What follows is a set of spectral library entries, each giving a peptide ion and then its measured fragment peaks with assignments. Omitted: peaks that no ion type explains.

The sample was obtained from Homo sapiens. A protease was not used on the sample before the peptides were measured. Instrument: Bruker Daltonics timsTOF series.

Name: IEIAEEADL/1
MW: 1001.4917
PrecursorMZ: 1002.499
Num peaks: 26
243.1320 9 b2
312.1180 8 int. AEE-H2O
314.1660 23 int. EIA
330.1250 22 int. AEE
356.2120 18 b3
399.2550 6 a4
401.1620 28 int. AEEA
427.2490 18 b4
428.2450 7 b4 isotope
443.2070 36 int. EIAE
445.1520 13 int. EEAD
538.2810 17 b5-H2O
556.2870 76 b5
576.2410 12 y5
629.2720 63 y6-H2O
647.2800 28 y6
657.3400 10 a6
667.3140 8 b6-H2O
685.3330 51 b6
728.3770 19 a7
738.3620 7 b7-H2O
756.3700 47 b7
760.3680 23 y7
871.4010 100 b8
889.4000 6 y8
984.4860 15 precursor-H2O
Probability: 95%